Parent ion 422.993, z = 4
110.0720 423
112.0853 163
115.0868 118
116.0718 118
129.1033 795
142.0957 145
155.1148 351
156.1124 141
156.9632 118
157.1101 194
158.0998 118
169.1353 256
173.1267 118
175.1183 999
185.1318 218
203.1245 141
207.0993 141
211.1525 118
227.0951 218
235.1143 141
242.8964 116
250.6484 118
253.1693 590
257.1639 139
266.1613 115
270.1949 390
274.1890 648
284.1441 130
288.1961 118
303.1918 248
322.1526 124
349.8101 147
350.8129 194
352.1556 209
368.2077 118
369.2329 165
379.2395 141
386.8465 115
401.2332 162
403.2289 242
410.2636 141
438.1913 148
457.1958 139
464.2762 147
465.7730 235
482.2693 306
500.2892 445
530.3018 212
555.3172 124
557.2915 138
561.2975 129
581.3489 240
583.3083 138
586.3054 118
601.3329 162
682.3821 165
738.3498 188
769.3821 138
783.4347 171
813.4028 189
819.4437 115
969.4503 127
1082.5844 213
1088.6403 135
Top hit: IRHTVIRPDTPEVR, secure
Mods: none | Backbone bonds with an ion: 8 of 13 | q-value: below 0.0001 | Protein match: Large ribosomal subunit protein uL30 (rpmD, Q8NSX3) | Protein's organism: Corynebacterium glutamicum | Neutral mass: 1687.943 Da | Residues the ladder does not order: I1-R2, H3-V5, I6-R7, P8-D9
Peak labels: 110.0720 = imm H; 157.1101 = y1-H2O; 175.1183 = y1; 203.1245 = b5³⁺; 250.6484 = y4²⁺; 253.1693 = b2-NH3; 257.1639 = y2-NH3; 270.1949 = b2; 274.1890 = y2; 403.2289 = y3; 482.2693 = y4-H2O; 500.2892 = y4; 583.3083 = y5-H2O; 601.3329 = y5; 813.4028 = y7; 1082.5844 = y9; 1088.6403 = b9

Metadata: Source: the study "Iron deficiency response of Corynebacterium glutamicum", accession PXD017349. The sample under study is from Corynebacterium glutamicum ATCC 13032. Sample conditions: strain: ATCC 13032; genotype: wild type; material: cells; medium: glucose minimal medium; time: late exponential phase; treatment: regular iron; dose: 36 µM iron. Peptides were produced with trypsin as the protease. Note that the instrument was TripleTOF 6600.